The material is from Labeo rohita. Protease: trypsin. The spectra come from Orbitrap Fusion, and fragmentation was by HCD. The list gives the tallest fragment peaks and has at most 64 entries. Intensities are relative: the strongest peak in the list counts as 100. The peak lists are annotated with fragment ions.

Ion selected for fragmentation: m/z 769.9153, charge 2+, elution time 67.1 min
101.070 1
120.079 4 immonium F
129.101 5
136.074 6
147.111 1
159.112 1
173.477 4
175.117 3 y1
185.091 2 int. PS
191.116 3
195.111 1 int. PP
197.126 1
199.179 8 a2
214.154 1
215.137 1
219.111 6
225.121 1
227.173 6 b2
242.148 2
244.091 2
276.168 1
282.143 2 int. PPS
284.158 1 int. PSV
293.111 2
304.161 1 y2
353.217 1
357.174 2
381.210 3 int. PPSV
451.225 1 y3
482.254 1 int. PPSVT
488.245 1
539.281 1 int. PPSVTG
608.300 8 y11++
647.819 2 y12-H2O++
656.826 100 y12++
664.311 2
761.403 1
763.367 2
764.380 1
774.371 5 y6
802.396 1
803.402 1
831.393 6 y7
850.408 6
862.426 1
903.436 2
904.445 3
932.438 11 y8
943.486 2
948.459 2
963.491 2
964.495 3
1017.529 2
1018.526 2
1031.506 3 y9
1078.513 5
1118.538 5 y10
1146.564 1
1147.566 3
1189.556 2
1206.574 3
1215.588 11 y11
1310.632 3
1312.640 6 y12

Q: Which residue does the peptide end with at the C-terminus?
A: R = arginine.

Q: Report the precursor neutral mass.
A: (m/z − 1.00728) × 2 = 1537.816 Da.

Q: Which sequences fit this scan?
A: ILPPSVTGPPEFER
Reliability: 99%
Alternatives: none found

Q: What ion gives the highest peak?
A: You are looking at y12++ at m/z 656.826, which corresponds to the last 12 residues (PPSVTGPPEFER), charge 2+.